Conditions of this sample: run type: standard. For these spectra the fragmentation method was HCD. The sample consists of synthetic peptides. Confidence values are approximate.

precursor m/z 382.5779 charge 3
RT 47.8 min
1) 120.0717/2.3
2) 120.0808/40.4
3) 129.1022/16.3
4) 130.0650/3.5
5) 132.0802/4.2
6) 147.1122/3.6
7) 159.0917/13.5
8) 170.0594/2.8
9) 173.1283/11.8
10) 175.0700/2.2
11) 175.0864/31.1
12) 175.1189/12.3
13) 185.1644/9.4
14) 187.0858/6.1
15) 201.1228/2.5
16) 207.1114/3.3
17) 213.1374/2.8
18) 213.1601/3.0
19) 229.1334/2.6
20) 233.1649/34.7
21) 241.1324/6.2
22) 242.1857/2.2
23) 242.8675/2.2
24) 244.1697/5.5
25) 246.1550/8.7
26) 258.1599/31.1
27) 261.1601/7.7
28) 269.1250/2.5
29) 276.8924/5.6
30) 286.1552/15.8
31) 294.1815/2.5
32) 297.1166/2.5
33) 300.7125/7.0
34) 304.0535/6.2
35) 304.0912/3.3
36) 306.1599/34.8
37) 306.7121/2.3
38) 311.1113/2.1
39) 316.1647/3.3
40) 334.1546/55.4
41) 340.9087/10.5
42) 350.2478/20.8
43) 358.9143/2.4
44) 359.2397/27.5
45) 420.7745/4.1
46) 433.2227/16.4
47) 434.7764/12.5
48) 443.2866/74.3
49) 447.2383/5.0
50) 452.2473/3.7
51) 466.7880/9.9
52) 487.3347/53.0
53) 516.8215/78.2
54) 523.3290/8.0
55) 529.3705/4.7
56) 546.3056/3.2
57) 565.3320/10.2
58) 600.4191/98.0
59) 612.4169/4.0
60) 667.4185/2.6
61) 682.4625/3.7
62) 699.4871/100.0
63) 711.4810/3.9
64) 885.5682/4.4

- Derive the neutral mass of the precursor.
  Mass (neutral) 1144.712 Da, computed as (m/z − 1.00728) × 3.

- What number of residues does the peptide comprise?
  It contains 9 residues.

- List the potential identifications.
  - IFWVIKLAR | almost certain

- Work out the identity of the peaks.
  120.0808 Imm-F
159.0917 Imm-W
175.1189 y1
185.1644 int VI-CO
213.1601 int VI
233.1649 a2
242.1857 int IK
244.1697 y4^2
246.1550 y2
258.1599 int WV-CO
261.1601 b2
286.1552 int WV
300.7125 y5^2
306.1599 int FW-CO
334.1546 int FW
350.2478 y6^2
359.2397 y3
433.2227 int FWV
434.7764 y7-NH3^2
443.2866 y7^2
447.2383 b3
487.3347 y4
516.8215 y8^2
546.3056 b4
600.4191 y5
682.4625 y6-NH3
699.4871 y6
885.5682 y7

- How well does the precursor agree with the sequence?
  The m/z should be 382.5780 in theory, so the error is -0.2 ppm.